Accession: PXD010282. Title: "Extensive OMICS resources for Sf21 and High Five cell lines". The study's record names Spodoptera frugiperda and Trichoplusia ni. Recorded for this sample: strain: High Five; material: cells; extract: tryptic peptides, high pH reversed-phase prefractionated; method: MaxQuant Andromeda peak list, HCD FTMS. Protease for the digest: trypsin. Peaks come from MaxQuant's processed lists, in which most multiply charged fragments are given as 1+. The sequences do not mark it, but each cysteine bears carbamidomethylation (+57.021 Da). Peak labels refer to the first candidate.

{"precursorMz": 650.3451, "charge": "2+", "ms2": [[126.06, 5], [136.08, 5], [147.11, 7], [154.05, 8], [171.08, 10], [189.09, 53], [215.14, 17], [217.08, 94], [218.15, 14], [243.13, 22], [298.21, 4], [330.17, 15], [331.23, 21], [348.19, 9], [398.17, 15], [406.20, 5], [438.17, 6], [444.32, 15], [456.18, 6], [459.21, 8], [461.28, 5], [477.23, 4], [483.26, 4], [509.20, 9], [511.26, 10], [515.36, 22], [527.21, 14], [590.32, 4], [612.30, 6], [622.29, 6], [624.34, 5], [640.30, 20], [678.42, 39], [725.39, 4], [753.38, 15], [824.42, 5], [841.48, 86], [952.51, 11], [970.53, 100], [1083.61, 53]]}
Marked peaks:
* 136.08 = imm. Y
* 147.11 = y1
* 189.09 = a2
* 215.14 = internal-EI-CO
* 217.08 = b2
* 218.15 = y2
* 243.13 = internal-EI
* 298.21 = internal-ALL
* 330.17 = b3
* 331.23 = y3
* 348.19 = internal-YAL
* 398.17 = internal-YYA
* 406.20 = internal-IEY
* 438.17 = internal-EYY-H2O
* 444.32 = y4
* 456.18 = internal-EYY
* 459.21 = b4
* 461.28 = internal-YALL
* 511.26 = internal-YYAL
* 515.36 = y5
* 527.21 = internal-EYYA
* 678.42 = y6
* 841.48 = y7
* 952.51 = y8-H2O
* 970.53 = y8
* 1083.61 = y9
Best match: SEIEYYALLAK
ID confidence: almost certain
Close rivals: none in contention
Formula: C61H94N12O19; Theoretical neutral mass: 1298.6758 Da; Backbone bonds with an ion: 9 of 10; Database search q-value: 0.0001; Neutral mass: 1298.676 Da